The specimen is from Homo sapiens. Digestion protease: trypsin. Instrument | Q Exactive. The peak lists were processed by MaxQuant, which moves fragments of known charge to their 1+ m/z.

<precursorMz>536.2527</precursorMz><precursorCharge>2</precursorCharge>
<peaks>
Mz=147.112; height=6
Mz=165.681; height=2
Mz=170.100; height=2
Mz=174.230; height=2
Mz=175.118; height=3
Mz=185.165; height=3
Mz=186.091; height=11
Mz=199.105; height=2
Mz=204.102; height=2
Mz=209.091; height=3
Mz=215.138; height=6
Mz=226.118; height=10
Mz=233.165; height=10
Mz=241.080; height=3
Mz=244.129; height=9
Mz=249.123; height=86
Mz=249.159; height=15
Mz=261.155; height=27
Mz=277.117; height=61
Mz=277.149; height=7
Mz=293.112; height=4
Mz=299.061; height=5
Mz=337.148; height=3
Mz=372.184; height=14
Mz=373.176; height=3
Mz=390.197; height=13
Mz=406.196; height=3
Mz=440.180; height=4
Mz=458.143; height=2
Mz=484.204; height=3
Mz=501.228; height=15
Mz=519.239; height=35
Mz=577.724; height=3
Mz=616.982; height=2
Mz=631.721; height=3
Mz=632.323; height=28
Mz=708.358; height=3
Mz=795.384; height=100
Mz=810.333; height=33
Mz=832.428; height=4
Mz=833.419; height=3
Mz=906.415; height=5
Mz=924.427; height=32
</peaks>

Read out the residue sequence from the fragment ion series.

The 2+ precursor at m/z 536.2527 corresponds to a neutral mass of 1070.491 Da.

y series from the C-terminal end, starting value H2O + H+ (19.018):
y1 147.112: +128.094 = K
y2 261.155: +114.043 = N
y3 390.197: +129.042 = E
y4 519.239: +129.042 = E
y5 632.323: +113.084 = L/I
y6 795.384: +163.061 = Y
y7 924.427: +129.043 = E
Mass difference, last y ion to MH+: 147.07 = F

b ladder as read from the N-terminus, with a proton (1.007) as the base:
b2 277.117: +276.110 = tentatively E + F, order unknown
b3 440.180: +163.063 = Y

The assignment is FEYIEENK, and calculation gives its mass as 1070.492 Da. Note that the steps do not separate L from I.

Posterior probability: 99%
Interpreted peaks: {"y6": 795.384, "a2": 249.123, "b2": 277.117, "y4": 519.239, "y7": 924.427, "y5": 632.323, "y2": 261.155, "y4-H2O": 501.228, "y3-H2O": 372.184, "y3": 390.197, "y2-NH3": 244.129, "y1": 147.112, "y7-H2O": 906.415, "int EY": 293.112, "b3": 440.180, "int EYI": 406.196}